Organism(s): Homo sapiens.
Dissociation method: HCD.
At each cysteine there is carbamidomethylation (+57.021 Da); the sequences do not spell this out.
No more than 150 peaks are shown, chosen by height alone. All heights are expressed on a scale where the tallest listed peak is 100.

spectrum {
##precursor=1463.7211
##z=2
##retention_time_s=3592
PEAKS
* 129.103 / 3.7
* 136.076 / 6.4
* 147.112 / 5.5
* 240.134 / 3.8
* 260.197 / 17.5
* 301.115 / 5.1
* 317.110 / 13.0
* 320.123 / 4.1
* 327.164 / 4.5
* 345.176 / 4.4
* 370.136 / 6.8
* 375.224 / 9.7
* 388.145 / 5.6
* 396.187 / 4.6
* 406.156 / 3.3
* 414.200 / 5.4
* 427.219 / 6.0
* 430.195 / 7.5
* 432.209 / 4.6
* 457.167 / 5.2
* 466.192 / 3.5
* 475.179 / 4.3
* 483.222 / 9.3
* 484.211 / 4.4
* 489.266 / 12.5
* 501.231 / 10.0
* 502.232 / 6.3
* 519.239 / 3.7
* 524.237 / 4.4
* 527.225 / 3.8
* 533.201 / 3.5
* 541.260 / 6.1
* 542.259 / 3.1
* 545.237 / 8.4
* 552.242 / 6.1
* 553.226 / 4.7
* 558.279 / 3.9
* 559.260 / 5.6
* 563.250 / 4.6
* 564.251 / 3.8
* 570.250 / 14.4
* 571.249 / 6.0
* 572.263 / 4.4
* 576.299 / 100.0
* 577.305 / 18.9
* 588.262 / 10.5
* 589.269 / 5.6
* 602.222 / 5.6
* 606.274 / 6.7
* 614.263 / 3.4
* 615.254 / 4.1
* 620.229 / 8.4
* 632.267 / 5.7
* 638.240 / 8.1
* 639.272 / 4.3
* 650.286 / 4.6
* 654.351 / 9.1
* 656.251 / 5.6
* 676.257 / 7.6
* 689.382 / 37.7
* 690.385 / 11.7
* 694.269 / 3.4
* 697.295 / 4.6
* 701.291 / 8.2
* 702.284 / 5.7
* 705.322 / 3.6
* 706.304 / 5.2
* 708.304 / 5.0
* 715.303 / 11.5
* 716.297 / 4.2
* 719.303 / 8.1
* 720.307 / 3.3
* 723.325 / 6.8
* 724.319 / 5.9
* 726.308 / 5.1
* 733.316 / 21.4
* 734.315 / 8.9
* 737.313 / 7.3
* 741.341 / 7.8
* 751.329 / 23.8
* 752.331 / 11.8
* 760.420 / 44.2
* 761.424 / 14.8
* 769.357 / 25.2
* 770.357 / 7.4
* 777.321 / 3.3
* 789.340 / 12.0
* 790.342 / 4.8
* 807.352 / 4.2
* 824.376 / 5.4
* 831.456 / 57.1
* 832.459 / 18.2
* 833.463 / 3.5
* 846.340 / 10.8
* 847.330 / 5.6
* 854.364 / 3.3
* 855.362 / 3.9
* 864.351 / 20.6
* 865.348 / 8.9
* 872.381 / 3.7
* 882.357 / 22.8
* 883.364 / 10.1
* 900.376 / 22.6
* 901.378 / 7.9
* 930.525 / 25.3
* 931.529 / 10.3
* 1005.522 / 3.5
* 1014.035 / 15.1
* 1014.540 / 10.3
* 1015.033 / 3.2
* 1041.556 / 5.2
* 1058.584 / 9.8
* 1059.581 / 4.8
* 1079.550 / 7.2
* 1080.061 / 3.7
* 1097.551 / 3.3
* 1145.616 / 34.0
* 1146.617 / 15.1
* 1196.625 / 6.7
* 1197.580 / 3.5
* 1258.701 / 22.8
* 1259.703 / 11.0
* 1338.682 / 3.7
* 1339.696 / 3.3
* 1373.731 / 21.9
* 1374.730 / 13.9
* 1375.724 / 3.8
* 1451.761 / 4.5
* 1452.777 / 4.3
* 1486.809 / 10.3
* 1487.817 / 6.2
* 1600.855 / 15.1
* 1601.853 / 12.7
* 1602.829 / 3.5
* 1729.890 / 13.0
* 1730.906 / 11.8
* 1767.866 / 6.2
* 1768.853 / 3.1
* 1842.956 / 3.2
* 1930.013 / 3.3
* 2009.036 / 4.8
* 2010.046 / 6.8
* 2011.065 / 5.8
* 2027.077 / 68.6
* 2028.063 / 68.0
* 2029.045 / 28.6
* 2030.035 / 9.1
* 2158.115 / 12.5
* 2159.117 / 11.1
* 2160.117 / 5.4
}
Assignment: YSSSSGSLMPSLENLDLSQVAAISNDLK - very high, 99%
Mods: none
Calculated monoisotopic mass: 2925.4277 Da
From protein: Neurofilament light polypeptide (NEFL, P07196)
Residues: 57-84
Observed mass: 2925.428 Da
Order not fixed by the main ion series: Y1-S2, S3-S7, S11-L12
Assigned peaks:
y1-H2O 129.103
imm Y 136.076
y1 147.112
y2 260.197
int(SND) 317.110
b3-H2O 320.123
int(SGSL) 345.176
y3 375.224
int(PSLE) 427.219
int(ISND) 430.195
y4 489.266
int(PSLEN) 541.260
int(PSLEN) isotope 542.259
y5 576.299
y5 isotope 577.305
b7-H2O 638.240
b7 656.251
y6 689.382
y6 isotope 690.385
b8-H2O 751.329
b8-H2O isotope 752.331
y7 760.420
y7 isotope 761.424
y8 831.456
y8 isotope 832.459
y8 2nd isotope 833.463
a9 872.381
b9 900.376
b9 isotope 901.378
y9 930.525
y9 isotope 931.529
y19-NH3++ 1005.522
y19++ 1014.035
y19++ isotope 1014.540
y19++ 2nd isotope 1015.033
y10-NH3 1041.556
y10 1058.584
y10 isotope 1059.581
y20++ 1079.550
y20++ isotope 1080.061
y11 1145.616
y11 isotope 1146.617
y12 1258.701
y12 isotope 1259.703
y26++ 1338.682
y13 1373.731
y13 isotope 1374.730
y13 2nd isotope 1375.724
y14 1486.809
y14 isotope 1487.817
y15 1600.855
y15 isotope 1601.853
y16 1729.890
y16 isotope 1730.906
y18 1930.013
y19-NH3 2010.046
y19-NH3 isotope 2011.065
y19 2027.077
y19 isotope 2028.063
y20 2158.115
y20 isotope 2159.117
y20 2nd isotope 2160.117